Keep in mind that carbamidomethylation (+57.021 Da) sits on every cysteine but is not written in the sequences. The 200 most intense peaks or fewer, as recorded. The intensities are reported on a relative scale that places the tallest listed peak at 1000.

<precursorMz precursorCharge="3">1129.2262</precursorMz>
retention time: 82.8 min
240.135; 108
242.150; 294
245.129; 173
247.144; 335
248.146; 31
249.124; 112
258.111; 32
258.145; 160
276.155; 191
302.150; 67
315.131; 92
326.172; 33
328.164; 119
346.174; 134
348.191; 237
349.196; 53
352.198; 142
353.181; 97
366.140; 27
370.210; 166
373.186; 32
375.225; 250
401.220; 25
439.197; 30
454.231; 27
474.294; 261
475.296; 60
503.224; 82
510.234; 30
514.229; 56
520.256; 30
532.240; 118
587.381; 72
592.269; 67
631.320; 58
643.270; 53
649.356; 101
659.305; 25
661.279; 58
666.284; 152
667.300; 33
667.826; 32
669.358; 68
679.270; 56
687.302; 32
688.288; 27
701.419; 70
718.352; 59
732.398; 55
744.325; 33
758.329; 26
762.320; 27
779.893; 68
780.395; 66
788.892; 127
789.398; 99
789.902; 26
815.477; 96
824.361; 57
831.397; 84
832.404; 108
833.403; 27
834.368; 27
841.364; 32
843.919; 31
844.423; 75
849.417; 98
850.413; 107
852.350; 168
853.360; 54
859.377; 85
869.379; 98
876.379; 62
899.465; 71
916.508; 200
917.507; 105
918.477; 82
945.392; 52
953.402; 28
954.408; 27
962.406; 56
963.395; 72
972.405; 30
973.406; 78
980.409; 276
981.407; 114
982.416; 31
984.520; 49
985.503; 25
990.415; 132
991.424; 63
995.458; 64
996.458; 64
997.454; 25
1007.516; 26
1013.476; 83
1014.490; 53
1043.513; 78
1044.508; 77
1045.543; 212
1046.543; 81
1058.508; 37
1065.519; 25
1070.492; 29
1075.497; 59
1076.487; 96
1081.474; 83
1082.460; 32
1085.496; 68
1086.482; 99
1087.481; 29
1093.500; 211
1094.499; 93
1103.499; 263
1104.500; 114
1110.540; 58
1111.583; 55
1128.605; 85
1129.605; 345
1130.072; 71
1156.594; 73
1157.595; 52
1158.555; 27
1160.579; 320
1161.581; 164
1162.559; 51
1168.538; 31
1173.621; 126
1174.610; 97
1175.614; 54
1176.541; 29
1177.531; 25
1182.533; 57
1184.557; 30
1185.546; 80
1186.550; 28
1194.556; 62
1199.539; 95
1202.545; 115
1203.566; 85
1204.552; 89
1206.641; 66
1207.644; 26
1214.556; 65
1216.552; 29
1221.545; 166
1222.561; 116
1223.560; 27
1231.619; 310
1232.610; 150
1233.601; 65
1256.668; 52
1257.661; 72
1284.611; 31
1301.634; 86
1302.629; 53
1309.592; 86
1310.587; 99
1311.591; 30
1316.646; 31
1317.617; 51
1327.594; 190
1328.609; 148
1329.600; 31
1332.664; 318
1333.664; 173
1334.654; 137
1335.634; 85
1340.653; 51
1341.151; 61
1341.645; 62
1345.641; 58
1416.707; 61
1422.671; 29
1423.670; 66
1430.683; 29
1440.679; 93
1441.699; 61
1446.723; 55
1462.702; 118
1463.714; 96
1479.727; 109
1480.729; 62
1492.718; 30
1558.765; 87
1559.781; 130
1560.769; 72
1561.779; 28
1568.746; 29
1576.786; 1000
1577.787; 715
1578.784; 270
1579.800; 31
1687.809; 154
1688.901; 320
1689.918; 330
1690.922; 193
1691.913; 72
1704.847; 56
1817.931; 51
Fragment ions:
* 276.155 = y2+
* 375.225 = y3+
* 474.294 = y4+
* 587.381 = y5+
* 701.419 = y6+
* 916.508 = y8+
* 1045.543 = y9+
* 1160.579 = y10+
* 1231.619 = y11+
* 1332.664 = y12+
* 1479.727 = y13+
* 1576.786 = y14+
* 788.892 = y14++
* 1704.847 = y15+
* 1817.931 = y16+
* 247.144 = b2+
* 348.191 = b3+
* 850.413 = b8+
* 1013.476 = b9+
* 1070.492 = b10+
* 1199.539 = b11+
* 1327.594 = b12+
* 1440.679 = b13+
* 1568.746 = b14+
* 258.145 = y2-H2O+
* 1462.702 = y13-NH3+
* 1558.765 = y14-H2O+
* 779.893 = y14-H2O++
* 1687.809 = y15-NH3+
* 843.919 = y15-H2O++
* 844.423 = y15-NH3++
* 1316.646 = y23-H2O++
* 631.320 = b6-H2O+
* 718.352 = b7-H2O+
* 832.404 = b8-H2O+
* 995.458 = b9-H2O+
* 1309.592 = b12-H2O+
* 1422.671 = b13-H2O+
* 1423.670 = b13-NH3+
* 242.150 = int QI
* 245.129 = int PF
* 249.124 = int FT
* 258.111 = int EQ
* 302.150 = int PGF
* 315.131 = int GEQ
* 328.164 = int FTP-H2O
* 346.174 = int FTP
* 370.210 = int QIQ
* 373.186 = int QPF
* 503.224 = int PGFSN
* 532.240 = int PFTAD
* 661.279 = int PFTADE
* 666.284 = int PGFSNY
* 248.146 = b2+ M+1
* 349.196 = b3+ M+1
* 475.296 = y4+ M+1
* 780.395 = y14-H2O++ M+1
* 789.398 = y14++ M+1
* 789.902 = y14++ M+2
* 833.403 = b8-H2O+ M+1
* 917.507 = y8+ M+1
* 996.458 = b9-H2O+ M+1
* 997.454 = b9-H2O+ M+2
* 1046.543 = y9+ M+1
* 1161.581 = y10+ M+1
* 1310.587 = b12-H2O+ M+1
* 1311.591 = b12-H2O+ M+2
* 1328.609 = b12+ M+1
* 1333.664 = y12+ M+1
* 1463.714 = y13-NH3+ M+1
* 1480.729 = y13+ M+1
* 1559.781 = y14-H2O+ M+1
* 1577.787 = y14+ M+1
* 1578.784 = y14+ M+2
* 1579.800 = y14+ M+3
Matches: {"VFTPGFSNYGEQIQLQPFTADETNNIVVEK": "very high, 99%"}
Formula: C153H229N37O50
Theoretical neutral mass: 3384.6514 Da
Backbone bonds with an ion: 22 of 29
Organism: Dreissena polymorpha
Residues the ladder does not order: V1-F2, P4-N8, T23-N24, E29-K30

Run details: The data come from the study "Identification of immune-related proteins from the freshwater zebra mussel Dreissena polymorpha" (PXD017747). Sampled organism(s): Dreissena polymorpha. Enzyme: trypsin. The instrument was Q Exactive HF.